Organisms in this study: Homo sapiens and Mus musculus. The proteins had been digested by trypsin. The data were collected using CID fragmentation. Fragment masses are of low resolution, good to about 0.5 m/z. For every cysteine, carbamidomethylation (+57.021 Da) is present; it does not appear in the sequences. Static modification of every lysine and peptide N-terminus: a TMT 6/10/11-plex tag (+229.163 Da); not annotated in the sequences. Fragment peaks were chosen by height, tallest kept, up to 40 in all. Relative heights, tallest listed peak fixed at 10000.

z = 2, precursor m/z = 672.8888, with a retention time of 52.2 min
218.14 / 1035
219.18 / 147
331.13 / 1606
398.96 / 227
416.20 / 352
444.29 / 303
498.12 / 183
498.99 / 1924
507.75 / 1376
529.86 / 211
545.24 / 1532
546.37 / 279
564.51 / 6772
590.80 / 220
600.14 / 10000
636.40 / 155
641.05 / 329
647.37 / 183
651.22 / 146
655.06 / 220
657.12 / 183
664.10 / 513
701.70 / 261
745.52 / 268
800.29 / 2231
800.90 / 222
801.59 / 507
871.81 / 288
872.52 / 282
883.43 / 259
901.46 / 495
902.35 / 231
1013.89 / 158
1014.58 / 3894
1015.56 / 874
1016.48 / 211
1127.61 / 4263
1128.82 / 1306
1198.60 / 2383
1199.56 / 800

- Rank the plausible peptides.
  NAGQTVTIIAQ (almost certain, 99%)

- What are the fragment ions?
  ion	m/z
b4	600.14
b9	1127.61
b8	1014.58
b10	1198.60
b6	800.29
y3	331.13
y5	545.24
y2	218.14
b8 isotope	1015.56
b10 isotope	1199.56
b7	901.46
y5 isotope	546.37
y7	745.52
b7-H2O	883.43
b7 isotope	902.35

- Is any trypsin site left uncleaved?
  Zero.

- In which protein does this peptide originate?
  Disks large homolog 4 (DLG4, P78352, Homo sapiens), residues 381 to 391 (not unique: other genes encoding it, 1).

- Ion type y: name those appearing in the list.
  y2, y3, y5 and y7.